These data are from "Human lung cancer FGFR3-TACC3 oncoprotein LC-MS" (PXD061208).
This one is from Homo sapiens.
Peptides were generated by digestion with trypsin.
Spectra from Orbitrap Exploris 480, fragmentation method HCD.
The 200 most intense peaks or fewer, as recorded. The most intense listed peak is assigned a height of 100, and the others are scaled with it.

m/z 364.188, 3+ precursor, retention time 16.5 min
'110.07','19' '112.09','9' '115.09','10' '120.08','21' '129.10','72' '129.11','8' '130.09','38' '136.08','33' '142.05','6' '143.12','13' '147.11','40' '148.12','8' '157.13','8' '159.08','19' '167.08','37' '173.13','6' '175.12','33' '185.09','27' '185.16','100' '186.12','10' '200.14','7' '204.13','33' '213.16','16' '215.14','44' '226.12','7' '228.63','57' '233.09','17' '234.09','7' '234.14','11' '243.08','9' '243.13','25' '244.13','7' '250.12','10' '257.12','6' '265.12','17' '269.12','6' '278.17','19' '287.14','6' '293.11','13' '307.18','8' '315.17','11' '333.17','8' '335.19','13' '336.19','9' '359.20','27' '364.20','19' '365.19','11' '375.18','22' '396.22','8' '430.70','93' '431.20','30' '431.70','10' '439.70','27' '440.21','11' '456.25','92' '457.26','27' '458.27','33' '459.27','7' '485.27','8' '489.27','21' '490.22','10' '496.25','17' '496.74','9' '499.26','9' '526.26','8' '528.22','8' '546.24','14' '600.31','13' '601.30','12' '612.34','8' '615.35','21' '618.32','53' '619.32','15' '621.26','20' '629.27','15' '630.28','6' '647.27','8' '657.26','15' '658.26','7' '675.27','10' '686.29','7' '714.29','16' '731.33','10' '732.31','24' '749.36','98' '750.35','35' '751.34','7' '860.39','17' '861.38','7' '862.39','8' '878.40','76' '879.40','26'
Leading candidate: VIEMEREGK, 0.99
Calculated mass: 1089.5488 Da | Share of listed intensity explained: 51% | Backbone bonds with an ion: 8 of 8 | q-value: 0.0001 | Protein: Cytoskeleton-associated protein 5 (CKAP5, Q14008)
Explained peaks:
112.09 Imm-R-NH3
129.10 y1-H2O
129.11 Imm-R
130.09 y1-NH3
147.11 y1
148.12 y1+i
185.16 a2
186.12 y2-H2O
204.13 y2
213.16 b2
215.14 int. IE-CO
243.13 int. IE
315.17 y3-H2O
333.17 y3
375.18 y6(2+)
430.70 y7-H2O(2+)
431.20 y7-H2O(2+)+i
431.70 y7-H2O(2+)+2i
439.70 y7(2+)
440.21 y7(2+)+i
489.27 y4
496.25 y8(2+)
496.74 y8(2+)+i
546.24 int. EMER
600.31 y5-H2O
601.30 y5-NH3
618.32 y5
619.32 y5+i
749.36 y6
860.39 y7-H2O
861.38 y7-NH3
878.40 y7
879.40 y7+i